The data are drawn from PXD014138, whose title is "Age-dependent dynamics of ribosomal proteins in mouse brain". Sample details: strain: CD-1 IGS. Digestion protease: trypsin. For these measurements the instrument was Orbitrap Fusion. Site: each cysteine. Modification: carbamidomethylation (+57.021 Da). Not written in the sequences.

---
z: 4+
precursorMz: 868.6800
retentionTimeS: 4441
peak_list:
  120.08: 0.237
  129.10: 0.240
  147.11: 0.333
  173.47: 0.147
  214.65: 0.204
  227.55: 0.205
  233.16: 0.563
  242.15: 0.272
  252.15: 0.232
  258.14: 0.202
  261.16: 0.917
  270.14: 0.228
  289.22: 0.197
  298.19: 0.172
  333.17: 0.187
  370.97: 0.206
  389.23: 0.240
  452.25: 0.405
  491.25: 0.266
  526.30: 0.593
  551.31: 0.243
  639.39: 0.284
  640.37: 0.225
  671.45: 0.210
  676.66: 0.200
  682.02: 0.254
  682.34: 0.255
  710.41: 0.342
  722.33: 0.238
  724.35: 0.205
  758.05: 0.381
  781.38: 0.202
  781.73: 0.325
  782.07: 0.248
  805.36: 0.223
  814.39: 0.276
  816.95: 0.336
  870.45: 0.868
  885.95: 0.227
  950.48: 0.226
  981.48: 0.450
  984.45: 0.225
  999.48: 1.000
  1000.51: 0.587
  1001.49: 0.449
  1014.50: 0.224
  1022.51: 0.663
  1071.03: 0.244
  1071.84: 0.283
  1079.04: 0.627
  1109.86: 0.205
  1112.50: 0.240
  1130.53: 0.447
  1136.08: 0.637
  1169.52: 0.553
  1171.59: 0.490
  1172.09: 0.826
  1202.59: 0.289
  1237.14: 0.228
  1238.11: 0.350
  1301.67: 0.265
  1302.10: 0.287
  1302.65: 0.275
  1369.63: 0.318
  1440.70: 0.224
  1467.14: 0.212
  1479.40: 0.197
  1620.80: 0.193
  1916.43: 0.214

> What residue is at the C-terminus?
The residue is lysine (K).

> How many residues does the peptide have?
Its length is 29 residues.

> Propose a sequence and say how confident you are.
* IFLQDIKKPDRDDWESGLNAMECALHLEK [confident]

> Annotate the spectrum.
999.48 (y8), 261.16 (b2), 870.45 (y7), 1172.09 (b20++ isotope), 1022.51 (b17++), 1136.08 (b19++), 1079.04 (b18++), 526.30 (y4), 233.16 (a2), 1171.59 (b20++), 981.48 (y8-H2O), 1130.53 (y9), 710.41 (y6), 147.11 (y1), 639.39 (y5), 242.15 (int(LQ)), 491.25 (y8-H2O++), 682.02 (b17+++), 389.23 (y3), 129.10 (y1-H2O), 120.08 (imm(F)), 885.95 (b14++), 950.48 (b15++), 258.14 (y2-H2O)